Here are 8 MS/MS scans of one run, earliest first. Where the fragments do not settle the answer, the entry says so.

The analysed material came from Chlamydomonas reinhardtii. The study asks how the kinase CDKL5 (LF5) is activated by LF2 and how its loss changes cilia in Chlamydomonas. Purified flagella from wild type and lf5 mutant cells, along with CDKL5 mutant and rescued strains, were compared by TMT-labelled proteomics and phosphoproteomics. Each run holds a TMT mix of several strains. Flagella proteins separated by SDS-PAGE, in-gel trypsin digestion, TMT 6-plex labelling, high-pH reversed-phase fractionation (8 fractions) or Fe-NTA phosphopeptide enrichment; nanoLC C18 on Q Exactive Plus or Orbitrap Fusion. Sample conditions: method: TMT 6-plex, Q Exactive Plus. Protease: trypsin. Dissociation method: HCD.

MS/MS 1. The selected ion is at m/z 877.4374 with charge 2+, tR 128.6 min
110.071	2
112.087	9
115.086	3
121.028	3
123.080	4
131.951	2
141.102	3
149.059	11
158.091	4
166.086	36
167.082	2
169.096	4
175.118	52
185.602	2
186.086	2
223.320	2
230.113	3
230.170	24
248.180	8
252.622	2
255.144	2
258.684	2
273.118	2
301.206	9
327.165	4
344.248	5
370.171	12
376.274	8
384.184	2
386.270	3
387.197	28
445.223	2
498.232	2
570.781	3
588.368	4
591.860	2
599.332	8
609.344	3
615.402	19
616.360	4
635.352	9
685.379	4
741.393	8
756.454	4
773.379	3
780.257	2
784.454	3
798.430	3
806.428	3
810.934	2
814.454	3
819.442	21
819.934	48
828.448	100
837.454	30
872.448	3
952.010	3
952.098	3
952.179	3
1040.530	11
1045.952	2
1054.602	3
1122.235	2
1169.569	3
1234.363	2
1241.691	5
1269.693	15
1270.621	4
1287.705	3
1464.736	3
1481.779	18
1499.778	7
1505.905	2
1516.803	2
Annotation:
y(1)+ +R	175.118
y(3)+ +PD	387.197
y(7)+	773.379
y(8)+ +V	872.448
b(1)+ +(+229.16)-R	386.270
b(3)+ +TE	616.360
b(11)+	1464.736
y(1)-NH3+	158.091
y(2)-NH3+	273.118
y(3)-NH3+	370.171
y(4)-H2O+	498.232
y(10)-H3PO4+	1040.530
y(11)-H3PO4+	1169.569
y(12)-H3PO4+	1270.621
b(3)-NH3+	599.332
b(4)-H3PO4+	685.379
b(5)-H3PO4+	784.454
b(10)-H3PO4+	1269.693
b(10)-H3PO4++	635.352
b(12)-H3PO4+	1481.779
b(12)-H3PO4++	741.393
a(3)+	588.368
p-H3PO4++	828.448
imm R-NH3	112.087
tag ion	230.170
Interpretation: (+229.16)-RTES(+79.97)VVGLSEPDR, 98%
Error: -0.4 ppm
Explained intensity: 52%
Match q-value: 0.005

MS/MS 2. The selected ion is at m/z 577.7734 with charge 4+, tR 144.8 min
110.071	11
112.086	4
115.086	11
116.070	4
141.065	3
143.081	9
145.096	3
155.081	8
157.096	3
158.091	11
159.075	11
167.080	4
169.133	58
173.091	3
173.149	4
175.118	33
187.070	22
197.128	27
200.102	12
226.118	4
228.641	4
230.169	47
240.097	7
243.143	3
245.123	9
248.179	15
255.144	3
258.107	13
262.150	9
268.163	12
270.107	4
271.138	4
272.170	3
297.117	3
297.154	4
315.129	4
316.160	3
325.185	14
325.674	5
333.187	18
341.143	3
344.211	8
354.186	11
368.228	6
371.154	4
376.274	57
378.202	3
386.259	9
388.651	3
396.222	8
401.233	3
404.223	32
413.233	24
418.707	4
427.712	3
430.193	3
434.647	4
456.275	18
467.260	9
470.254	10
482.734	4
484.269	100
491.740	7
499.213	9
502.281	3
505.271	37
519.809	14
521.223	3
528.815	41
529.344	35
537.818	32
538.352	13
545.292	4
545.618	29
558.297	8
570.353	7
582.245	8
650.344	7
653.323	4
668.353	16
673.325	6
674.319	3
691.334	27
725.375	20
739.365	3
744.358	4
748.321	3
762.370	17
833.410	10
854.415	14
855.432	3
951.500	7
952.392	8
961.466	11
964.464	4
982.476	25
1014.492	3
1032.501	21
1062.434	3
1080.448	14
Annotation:
y(1)+ +R	175.118
y(2)+ +S	262.150
y(3)+ +A	333.187
y(4)+ +A	404.223
y(5)+ +T	505.271
y(7)+ +DA	691.334
y(8)+ +A	762.370
y(9)+ +A	833.410
y(11)+ +GA	961.466
y(12)+ +A	1032.501
b(2)+ +(+229.16)-GG	344.211
b(4)+ +S(+79.97)A	582.245
b(8)+	952.392
b(9)+ +Q	1080.448
y(1)-NH3+	158.091
y(2)-NH3+	245.123
y(3)-NH3+	316.160
y(6)-H2O+	558.297
y(7)-H2O+	673.325
y(8)-H2O+	744.358
y(12)-H2O+	1014.492
b(3)-H3PO4+	413.233
b(4)-H3PO4+	484.269
b(6)-H3PO4+	668.353
b(6)-H2O+	748.321
b(7)-H3PO4+	725.375
b(8)-H3PO4+	854.415
b(9)-H3PO4+	982.476
b(9)-H2O+	1062.434
int. AA-CO	115.086
int. AS-H2O	141.065
int. AA	143.081
int. AT-CO	145.096
int. AT-H2O	155.081
int. AS	159.075
int. PV-CO	169.133
int. AT	173.091
int. GE	187.070
int. PV	197.128
int. AGA	200.102
int. QP	226.118
int. EQ-H2O	240.097
int. EQ	258.107
int. PVA	268.163
int. AGAA	271.138
int. GEQ-H2O	297.117
int. GEQ	315.129
int. QPV	325.185
int. PSGE	371.154
int. QPVA	396.222
int. PVAGAA	467.260
int. PSGEQ	499.213
imm R-NH3	112.086
tag ion	230.169
Interpretation: (+229.16)-GGS(+79.97)APSGEQPVAGAAADATAASR, 98%
Error: -2.2 ppm
Explained intensity: 66%
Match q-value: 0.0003

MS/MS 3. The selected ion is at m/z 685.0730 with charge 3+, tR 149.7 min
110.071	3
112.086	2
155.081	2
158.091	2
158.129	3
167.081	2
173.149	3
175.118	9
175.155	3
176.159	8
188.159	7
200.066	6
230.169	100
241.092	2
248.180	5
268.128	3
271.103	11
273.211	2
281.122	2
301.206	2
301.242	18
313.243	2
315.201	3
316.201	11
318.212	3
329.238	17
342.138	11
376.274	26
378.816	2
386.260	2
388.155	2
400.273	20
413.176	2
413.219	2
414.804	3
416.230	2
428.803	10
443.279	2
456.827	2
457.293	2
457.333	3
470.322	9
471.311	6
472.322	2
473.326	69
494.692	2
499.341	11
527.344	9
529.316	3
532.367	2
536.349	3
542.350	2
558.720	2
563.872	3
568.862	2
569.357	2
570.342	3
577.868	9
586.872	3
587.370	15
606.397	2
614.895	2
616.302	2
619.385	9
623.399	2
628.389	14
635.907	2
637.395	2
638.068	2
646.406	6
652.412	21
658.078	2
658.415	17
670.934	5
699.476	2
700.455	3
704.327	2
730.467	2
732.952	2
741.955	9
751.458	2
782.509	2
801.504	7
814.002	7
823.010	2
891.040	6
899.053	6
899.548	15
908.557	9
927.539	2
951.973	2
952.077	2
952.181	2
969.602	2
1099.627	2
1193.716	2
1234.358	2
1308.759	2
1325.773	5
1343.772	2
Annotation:
y(1)+ +K(+229.16)	376.274
y(2)+ +P	473.326
y(3)+ +N	587.370
y(4)+ +L	700.455
y(5)+ +T	801.504
b(1)+ +(+229.16)-V	329.238
b(2)+ +A	400.273
b(3)+ +V	499.341
b(4)++ +K(+229.16)	428.803
y(3)-H2O+	569.357
y(3)-NH3+	570.342
y(8)-H3PO4+	1099.627
y(11)-H3PO4++	814.002
b(5)-H3PO4++	470.322
b(6)-H3PO4++	527.344
b(7)-H3PO4++	577.868
b(8)-H3PO4++	628.389
b(10)-H3PO4++	741.955
a(1)+	301.242
p-H3PO4+++	652.412
int. VK(+229.16)	457.333
tag ion	230.169
Interpretation: (+229.16)-VAVK(+229.16)T(+79.97)NTTLNPK(+229.16), 90% or (+229.16)-VAVK(+229.16)TNT(+79.97)TLNPK(+229.16), 5%
Positional isomers that this scan does not fully resolve.
Error: +0.9 ppm
Explained intensity: 58%

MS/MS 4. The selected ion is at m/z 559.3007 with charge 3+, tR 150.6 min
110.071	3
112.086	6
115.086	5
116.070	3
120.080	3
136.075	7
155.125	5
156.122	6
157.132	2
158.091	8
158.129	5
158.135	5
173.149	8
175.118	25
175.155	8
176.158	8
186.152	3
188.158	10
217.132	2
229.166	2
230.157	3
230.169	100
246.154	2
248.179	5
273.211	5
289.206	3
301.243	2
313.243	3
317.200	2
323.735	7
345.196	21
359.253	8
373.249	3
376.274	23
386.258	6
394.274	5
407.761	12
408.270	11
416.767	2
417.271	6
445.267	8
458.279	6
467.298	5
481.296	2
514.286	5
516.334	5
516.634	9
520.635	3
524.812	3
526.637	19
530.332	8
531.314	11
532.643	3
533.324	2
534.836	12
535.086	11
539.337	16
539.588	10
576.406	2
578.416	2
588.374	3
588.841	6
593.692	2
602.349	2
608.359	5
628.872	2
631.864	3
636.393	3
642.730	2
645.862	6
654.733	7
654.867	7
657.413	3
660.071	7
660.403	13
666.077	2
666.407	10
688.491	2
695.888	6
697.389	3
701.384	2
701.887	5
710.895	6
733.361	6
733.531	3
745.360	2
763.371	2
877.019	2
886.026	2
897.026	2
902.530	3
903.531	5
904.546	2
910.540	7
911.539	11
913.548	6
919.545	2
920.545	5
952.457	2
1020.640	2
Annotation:
y(1)+ +R	175.118
b(1)+ +(+229.16)-D	345.196
b(2)+ +L	458.279
b(3)++ +K(+229.16)	408.270
b(5)++ +PF	530.332
y(1)-NH3+	158.091
y(7)-H3PO4+	763.371
b(7)-H3PO4++	608.359
a(1)+	317.200
p-H3PO4+++	526.637
imm R-NH3	112.086
imm F	120.080
tag ion	230.169
Interpretation: (+229.16)-DLK(+229.16)PFSS(+79.97)STR, 55% or (+229.16)-DLK(+229.16)PFS(+79.97)SSTR, 35% or (+229.16)-DLK(+229.16)PFSSST(+79.97)R, 5%
Positional isomers that this scan does not fully resolve.

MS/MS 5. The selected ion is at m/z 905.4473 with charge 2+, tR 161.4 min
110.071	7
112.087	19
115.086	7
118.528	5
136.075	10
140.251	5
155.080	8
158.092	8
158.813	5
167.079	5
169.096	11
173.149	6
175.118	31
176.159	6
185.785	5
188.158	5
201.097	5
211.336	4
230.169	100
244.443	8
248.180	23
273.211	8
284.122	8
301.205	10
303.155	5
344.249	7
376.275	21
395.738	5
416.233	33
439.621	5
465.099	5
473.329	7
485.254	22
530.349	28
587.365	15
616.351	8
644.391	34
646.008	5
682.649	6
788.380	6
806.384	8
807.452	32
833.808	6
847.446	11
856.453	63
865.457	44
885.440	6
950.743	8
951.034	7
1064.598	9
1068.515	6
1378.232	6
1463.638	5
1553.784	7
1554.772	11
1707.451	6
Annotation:
y(1)+ +K(+229.16)	376.275
y(3)+ +PG	530.349
y(4)+ +G	587.365
y(5)+ +G	644.391
y(6)+ +Y	807.452
y(9)+ +GTV	1064.598
b(1)+ +(+229.16)-A	301.205
b(2)+ +D	416.233
b(3)-H3PO4+	485.254
b(6)-H3PO4+	806.384
b(8)-H3PO4+	1068.515
a(1)+	273.211
p-H3PO4++	856.453
imm Y	136.075
tag ion	230.169
Interpretation: (+229.16)-ADS(+79.97)YGTVYGGPGK(+229.16), 98%
Error: +2.7 ppm
Explained intensity: 53%
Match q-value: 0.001

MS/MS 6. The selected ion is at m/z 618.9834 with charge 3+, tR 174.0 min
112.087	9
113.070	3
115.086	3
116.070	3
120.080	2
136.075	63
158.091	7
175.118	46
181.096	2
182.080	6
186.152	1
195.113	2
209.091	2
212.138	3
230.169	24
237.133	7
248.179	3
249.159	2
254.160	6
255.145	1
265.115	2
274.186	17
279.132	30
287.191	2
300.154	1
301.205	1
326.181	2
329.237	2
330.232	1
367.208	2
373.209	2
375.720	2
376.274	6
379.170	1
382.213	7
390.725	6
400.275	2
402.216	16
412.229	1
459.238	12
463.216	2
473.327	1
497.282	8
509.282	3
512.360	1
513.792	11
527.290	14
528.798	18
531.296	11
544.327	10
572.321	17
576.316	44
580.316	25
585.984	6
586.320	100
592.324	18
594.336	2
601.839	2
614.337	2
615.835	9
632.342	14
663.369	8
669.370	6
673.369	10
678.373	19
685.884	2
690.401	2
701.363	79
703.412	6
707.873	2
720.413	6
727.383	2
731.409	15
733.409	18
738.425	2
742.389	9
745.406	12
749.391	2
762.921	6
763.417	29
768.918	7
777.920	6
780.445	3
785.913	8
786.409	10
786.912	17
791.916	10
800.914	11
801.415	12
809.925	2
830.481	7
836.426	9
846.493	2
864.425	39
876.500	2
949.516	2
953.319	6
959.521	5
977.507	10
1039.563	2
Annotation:
y(1)+ +R	175.118
y(2)+ +V	274.186
b(1)+ +(+229.16)-G	287.191
b(2)+ +D	402.216
b(3)+ +G	459.238
b(4)+ +L	572.321
b(5)+ +E	701.363
b(6)+ +Y	864.425
b(7)+ +I	977.507
b(9)++ +PR	615.835
b(11)++ +PS	707.873
y(1)-NH3+	158.091
y(5)-H3PO4+	527.290
y(7)-H3PO4+	780.445
y(7)-H3PO4++	390.725
y(9)-H3PO4++	528.798
y(12)-H3PO4++	678.373
b(12)-H3PO4++	742.389
b(13)-H3PO4++	791.916
a(4)+	544.327
a(5)+	673.369
a(6)+	836.426
a(7)+	949.516
p-H3PO4+++	586.320
int. PR	254.160
int. GLE	300.154
int. GLEY	463.216
imm R-NH3	112.087
imm Y	136.075
tag ion	230.169
Interpretation: (+229.16)-GDGLEYIPRPSS(+79.97)VR, 90% or (+229.16)-GDGLEYIPRPS(+79.97)SVR, 10%
Positional isomers that this scan does not fully resolve.
Error: +2.4 ppm
Explained intensity: 56%
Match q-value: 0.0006

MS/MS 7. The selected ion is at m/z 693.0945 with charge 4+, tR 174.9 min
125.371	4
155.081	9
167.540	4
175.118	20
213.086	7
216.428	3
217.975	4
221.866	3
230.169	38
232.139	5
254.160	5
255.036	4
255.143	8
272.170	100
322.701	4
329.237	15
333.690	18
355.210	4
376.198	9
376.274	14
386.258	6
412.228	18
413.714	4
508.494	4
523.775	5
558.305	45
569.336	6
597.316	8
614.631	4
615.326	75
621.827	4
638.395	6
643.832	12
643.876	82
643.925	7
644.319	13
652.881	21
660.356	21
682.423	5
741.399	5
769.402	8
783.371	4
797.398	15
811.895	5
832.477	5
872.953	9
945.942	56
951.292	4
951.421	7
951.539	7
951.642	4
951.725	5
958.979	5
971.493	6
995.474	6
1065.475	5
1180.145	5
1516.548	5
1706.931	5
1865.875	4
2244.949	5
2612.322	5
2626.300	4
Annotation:
y(1)+ +R	175.118
y(2)+ +P	272.170
b(1)+ +(+229.16)-V	329.237
b(2)+ +G	386.258
b(4)+ +GD	558.305
b(5)+ +G	615.326
b(7)+ +PG	769.402
b(21)++	945.942
b(22)++ +V	995.474
y(2)-H2O+	254.160
y(2)-NH3+	255.143
y(3)-H3PO4+	355.210
y(5)-H3PO4+	569.336
y(6)-H3PO4+	682.423
b(5)-H2O+	597.316
a(7)+	741.399
int. GP	155.081
int. PD	213.086
tag ion	230.169
Interpretation: (+229.16)-VGGDGPGGGGGGADRGPAGPDVLLTT(+79.97)PR, 90%
Error: +1.6 ppm
Explained intensity: 52%

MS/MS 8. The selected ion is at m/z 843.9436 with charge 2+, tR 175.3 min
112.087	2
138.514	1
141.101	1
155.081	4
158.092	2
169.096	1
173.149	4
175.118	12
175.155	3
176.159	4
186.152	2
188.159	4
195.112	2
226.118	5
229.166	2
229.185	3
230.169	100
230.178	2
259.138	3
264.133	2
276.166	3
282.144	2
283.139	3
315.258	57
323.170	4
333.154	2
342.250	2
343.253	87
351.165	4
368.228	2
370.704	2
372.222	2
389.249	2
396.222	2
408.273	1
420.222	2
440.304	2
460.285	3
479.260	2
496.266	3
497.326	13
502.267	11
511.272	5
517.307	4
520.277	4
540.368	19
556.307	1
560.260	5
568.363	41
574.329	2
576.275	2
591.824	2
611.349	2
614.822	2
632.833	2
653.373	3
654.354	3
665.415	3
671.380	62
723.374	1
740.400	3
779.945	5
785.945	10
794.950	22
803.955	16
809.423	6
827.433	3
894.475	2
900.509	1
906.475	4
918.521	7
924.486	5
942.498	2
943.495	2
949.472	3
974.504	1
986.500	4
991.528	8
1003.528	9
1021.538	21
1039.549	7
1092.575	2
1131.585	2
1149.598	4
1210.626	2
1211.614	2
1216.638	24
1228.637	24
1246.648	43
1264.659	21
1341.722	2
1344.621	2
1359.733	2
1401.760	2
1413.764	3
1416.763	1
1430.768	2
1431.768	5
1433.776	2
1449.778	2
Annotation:
y(1)+ +R	175.118
y(2)+ +T	276.166
y(3)+ +L	389.249
y(4)+ +A	460.285
y(5)+ +G	517.307
y(6)+ +G	574.329
y(7)+ +P	671.380
y(11)++	560.260
y(14)+ +PGA	1344.621
b(1)+ +(+229.16)-L	343.253
b(2)+ +P	440.304
b(3)+ +G	497.326
b(4)+ +A	568.363
b(5)+ +P	665.415
y(1)-NH3+	158.092
y(2)-NH3+	259.138
y(3)-NH3+	372.222
y(7)-H2O+	653.373
y(7)-NH3+	654.354
y(8)-H3PO4+	740.400
y(8)-H3PO4++	370.704
y(9)-H3PO4+	827.433
y(10)-H3PO4+	924.486
y(11)-H3PO4+	1021.538
y(11)-H3PO4++	511.272
y(12)-H3PO4+	1092.575
y(13)-H3PO4+	1149.598
y(14)-H3PO4+	1246.648
b(8)-H3PO4+	918.521
a(1)+	315.258
a(4)+	540.368
p-H3PO4++	794.950
int. AP-CO	141.101
int. PG	155.081
int. AP	169.096
int. PP	195.112
int. PGA	226.118
int. PPS-H2O	264.133
int. PPS	282.144
int. PGGA	283.139
int. PGAP	323.170
int. PGGAL	396.222
int. PGAPP	420.222
imm R-NH3	112.087
tag ion	230.169
Interpretation: (+229.16)-LPGAPPSS(+79.97)PGGALTR, 95%
Error: +1.3 ppm
Explained intensity: 70%